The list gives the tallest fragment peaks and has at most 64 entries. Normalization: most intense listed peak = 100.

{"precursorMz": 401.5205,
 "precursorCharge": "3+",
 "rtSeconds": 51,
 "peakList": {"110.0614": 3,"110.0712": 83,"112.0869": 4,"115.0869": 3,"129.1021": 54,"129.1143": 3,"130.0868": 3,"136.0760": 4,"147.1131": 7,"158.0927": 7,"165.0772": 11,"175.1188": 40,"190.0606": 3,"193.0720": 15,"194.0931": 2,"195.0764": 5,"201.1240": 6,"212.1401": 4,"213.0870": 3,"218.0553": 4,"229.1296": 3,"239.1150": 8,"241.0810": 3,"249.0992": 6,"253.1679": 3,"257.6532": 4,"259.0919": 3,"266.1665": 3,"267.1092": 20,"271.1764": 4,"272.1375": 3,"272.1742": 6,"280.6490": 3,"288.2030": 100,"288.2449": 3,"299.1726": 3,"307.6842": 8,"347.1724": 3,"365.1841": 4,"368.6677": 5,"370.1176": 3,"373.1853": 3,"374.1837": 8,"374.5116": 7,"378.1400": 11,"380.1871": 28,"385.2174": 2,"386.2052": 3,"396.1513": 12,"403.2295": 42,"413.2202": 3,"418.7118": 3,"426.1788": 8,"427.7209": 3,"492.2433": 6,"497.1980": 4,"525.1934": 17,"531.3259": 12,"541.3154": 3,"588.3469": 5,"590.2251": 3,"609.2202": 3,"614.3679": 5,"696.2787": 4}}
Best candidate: HEEEM[Oxidation]KDLR [99%]
PTMs: oxidation on M5 | Molecular formula: C48H79N15O19S | Error: -0.1 ppm | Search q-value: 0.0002 | Protein: Keratin, type I cytoskeletal 10 (KRT10, P13645) | Location: 287-295 | Organism: Homo sapiens | Precursor neutral mass: 1201.540 Da | Peptide ends: one end was not made by the enzyme | Order not shown by the fragments: H1-E2
Fragment ions:
- 110.07: imm H
- 112.09: imm R-NH3
- 129.11: imm R
- 158.09: y_1-NH3
- 175.12: y_1
- 239.12: a_2
- 241.08: int. EE-H2O
- 249.10: b_2-H2O
- 257.65: y_4-NH3²⁺
- 259.09: int. EE
- 266.17: y_4²⁺
- 267.11: b_2
- 271.18: y_2-NH3
- 288.20: y_2
- 378.14: b_3-H2O
- 380.19: p-CH4SO³⁺
- 385.22: y_3-H2O
- 386.21: y_3-NH3
- 396.15: b_3
- 403.23: y_3
- 497.20: a_4
- 525.19: b_4
- 531.33: y_4

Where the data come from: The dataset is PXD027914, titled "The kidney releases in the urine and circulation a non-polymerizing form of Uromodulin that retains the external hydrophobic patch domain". Sample: Homo sapiens. Sample conditions: material: urine; method: Orbitrap Exploris 480, FAIMS 3 compensation voltages, 180 min gradient. Protease for the digest: trypsin. The fragments were produced by HCD.